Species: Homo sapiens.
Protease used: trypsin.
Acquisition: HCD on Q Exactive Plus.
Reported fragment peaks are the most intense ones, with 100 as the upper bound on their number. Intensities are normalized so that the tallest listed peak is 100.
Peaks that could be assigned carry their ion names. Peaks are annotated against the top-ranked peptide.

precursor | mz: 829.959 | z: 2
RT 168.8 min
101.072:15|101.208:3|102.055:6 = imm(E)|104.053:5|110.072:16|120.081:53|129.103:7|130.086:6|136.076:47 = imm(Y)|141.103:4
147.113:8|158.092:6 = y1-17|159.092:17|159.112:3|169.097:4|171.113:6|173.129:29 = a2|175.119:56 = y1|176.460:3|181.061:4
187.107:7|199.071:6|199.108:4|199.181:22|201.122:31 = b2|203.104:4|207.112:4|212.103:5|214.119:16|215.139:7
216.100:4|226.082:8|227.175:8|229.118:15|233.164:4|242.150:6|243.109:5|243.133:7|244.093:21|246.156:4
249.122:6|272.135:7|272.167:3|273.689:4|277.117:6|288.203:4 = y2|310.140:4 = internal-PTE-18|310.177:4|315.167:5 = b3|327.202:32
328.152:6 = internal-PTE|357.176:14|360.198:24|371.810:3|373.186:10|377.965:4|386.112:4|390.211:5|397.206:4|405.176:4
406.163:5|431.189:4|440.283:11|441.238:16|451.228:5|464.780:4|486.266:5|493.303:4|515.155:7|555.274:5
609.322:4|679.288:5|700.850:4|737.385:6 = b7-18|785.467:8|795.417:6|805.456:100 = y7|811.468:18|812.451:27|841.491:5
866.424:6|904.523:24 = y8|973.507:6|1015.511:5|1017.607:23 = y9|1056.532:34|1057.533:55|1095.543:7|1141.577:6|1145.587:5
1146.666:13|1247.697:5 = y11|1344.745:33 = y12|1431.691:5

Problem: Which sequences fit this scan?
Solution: SINPTELVPYGLSLR 0.99

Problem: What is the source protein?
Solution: Integrin beta-4 (ITGB4, P16144), residues 809 to 823.